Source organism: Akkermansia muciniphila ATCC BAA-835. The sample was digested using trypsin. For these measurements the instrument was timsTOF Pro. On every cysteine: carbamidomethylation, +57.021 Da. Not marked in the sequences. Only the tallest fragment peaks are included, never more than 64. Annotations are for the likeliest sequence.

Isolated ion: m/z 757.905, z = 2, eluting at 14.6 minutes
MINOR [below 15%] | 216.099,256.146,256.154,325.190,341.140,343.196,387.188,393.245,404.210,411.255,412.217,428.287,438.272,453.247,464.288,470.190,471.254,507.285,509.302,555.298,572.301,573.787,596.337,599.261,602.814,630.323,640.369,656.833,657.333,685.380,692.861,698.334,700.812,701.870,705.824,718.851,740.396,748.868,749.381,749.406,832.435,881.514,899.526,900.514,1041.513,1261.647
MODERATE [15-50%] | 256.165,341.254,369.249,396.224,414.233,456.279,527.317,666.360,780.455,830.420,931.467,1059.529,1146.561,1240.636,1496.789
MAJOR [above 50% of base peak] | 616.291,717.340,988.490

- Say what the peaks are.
  404.210  y3
616.291  y5
717.340  y6
830.420  y7
931.467  y8
988.490  y9
1059.529  y10
1146.561  y11
573.787  y11^2+
630.323  y12^2+
256.165  b3
369.249  b4
456.279  b5
527.317  b6
685.380  b8
899.526  b10
387.188  y3-NH3
599.261  y5-NH3
1041.513  y10-H2O
656.833  y13-H2O^2+
657.333  y13-NH3^2+
438.272  b5-H2O
509.302  b6-H2O
780.455  b9-H2O
881.514  b10-H2O
341.254  a4
428.287  a5
216.099  internal-SAG
343.196  internal-AAIS

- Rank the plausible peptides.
  LAAISAGTITPDQEK [confident]

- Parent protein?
  Tetratricopeptide TPR_2 repeat protein (Amuc_1943, B2UNP0), residues 585 to 599.

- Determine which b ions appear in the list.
  b3, b4, b5, b6, b8 and b10.